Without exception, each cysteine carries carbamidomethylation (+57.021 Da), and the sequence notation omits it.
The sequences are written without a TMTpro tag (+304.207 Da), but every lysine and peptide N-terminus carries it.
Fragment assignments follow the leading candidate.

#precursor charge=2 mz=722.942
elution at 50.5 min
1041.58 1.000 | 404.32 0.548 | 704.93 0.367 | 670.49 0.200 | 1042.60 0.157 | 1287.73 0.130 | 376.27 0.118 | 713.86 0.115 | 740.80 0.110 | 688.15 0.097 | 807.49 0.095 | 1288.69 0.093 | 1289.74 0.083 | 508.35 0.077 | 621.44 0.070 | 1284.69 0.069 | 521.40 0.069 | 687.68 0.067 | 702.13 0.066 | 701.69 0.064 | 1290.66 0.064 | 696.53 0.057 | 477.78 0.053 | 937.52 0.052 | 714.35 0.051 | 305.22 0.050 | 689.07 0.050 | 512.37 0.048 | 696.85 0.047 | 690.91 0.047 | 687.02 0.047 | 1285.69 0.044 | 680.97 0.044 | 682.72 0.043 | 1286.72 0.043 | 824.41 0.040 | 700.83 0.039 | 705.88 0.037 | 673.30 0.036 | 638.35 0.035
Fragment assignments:
1041.58  y7
404.32  b1
1042.60  y7 13C
376.27  a1
713.86  parent-H2O++
807.49  y5
508.35  y2
621.44  y3
521.40  y7++
937.52  b6
512.37  y7-H2O++
824.41  b5
638.35  b3
Proposed peptide: VPHGEIGK
Est. probability: 90%
Mods: only the fixed ones; Elemental formula: C53[13C]14H111N13[15N]4O17; Intensity explained: 54%; Bond coverage: 4 of 7; Protein match: DNA-directed RNA polymerase subunit beta (rpoB, A0A291QE99); Protein positions: 825-832; Taxon: Streptomyces formicae; Order not shown by the fragments: P2-H3, G4-E5, G7-K8

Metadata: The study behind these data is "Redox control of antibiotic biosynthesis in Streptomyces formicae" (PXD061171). Source species: Streptomyces formicae. Sample conditions: material: whole-cell biomass; medium: SFM agar; time: 5 days growth. Proteins were cut into peptides with trypsin. The peptide ions were fragmented by CID; the mass spectrometer was Orbitrap Eclipse. MS2 resolution: low (0.5 m/z tolerance).